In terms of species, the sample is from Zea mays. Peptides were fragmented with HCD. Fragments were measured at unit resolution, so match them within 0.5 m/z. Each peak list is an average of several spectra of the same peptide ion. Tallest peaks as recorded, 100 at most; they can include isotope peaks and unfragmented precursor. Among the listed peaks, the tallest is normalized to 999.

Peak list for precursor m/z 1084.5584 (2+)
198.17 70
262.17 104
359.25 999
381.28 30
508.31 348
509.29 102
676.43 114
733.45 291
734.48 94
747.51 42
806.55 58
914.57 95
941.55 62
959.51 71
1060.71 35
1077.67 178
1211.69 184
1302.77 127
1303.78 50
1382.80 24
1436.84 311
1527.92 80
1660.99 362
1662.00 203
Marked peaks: y2 +DK at 262.17, y3 +P at 359.25, y10 at 914.57, y17 at 1660.99, b5 at 508.31, b7 +PQ at 733.45, b14 at 1382.80, b9-NH3 at 941.55, b5 13C at 509.29, b7 13C at 734.48, y17 13C at 1662.00
Top candidate: GPQPQPQPQPQAGAGVTAVPDK
Probability correct: 0.90
PTMs: none
Chemical formula: C94H150N28O31
Explained intensity: 67%
Order not shown by the fragments: G1-Q5, P6-Q7, P8-A12, G13-A14, G15-V19, D21-K22